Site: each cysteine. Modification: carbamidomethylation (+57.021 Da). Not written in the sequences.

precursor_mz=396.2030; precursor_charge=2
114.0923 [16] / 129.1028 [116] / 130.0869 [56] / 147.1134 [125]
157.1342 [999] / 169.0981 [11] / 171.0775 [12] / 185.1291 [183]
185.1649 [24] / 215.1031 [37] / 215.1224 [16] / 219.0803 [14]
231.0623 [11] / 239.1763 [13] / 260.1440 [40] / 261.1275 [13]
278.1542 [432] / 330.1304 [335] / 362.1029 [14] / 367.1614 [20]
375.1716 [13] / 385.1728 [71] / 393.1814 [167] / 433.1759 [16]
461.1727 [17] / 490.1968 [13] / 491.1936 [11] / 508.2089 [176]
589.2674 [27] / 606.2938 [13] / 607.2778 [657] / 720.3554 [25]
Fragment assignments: 129.1028 -> y1-H2O, 130.0869 -> y1-NH3, 147.1134 -> y1, 157.1342 -> a2, 185.1291 -> b2, 215.1031 -> int VD, 231.0623 -> int DN[+0.9840], 260.1440 -> y2-H2O, 261.1275 -> y2-NH3, 278.1542 -> y2, 330.1304 -> int VDN[+0.9840], 362.1029 -> int DN[+0.9840]M, 375.1716 -> y3-H2O, 393.1814 -> y3, 461.1727 -> int VDN[+0.9840]M, 490.1968 -> y4-H2O, 508.2089 -> y4, 589.2674 -> y5-H2O, 607.2778 -> y5, 720.3554 -> y6
Candidates:
1. AIVDN[+0.9840]MK | 0.99
Chemical formula: C33H58N8O12S
Precursor mass error: +2.5 ppm
Backbone bonds with an ion: 6 of 6
Order taken from the database: none

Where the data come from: Biological source: Homo sapiens. The proteins had been digested by trypsin. Fragmentation by HCD.